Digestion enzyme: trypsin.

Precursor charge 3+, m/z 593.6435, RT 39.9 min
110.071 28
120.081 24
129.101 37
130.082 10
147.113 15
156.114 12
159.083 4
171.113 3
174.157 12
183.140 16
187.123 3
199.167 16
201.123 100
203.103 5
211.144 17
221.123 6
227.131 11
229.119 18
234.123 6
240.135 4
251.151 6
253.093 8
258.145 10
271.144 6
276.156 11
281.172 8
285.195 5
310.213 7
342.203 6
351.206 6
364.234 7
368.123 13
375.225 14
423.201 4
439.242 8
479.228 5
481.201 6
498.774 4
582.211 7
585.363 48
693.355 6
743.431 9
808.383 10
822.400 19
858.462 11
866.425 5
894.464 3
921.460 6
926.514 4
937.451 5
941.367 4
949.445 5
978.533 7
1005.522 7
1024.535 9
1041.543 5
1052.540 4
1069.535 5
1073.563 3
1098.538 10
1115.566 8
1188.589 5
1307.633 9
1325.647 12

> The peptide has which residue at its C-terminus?
Lysine, symbol K.

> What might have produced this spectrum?
  DILLHDDVDGTPLVEK	99%

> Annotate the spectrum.
110.071 [imm(H)], 129.101 [y1-18], 147.113 [y1], 201.123 [a2], 211.144 [internal PL], 229.119 [b2], 251.151 [internal LH], 253.093 [internal HD], 258.145 [y2-18], 276.156 [y2], 310.213 [internal PLV], 342.203 [b3], 364.234 [internal LLH], 368.123 [internal HDD], 375.225 [y3], 585.363 [y5], 743.431 [y7], 822.400 [b7], 858.462 [y8]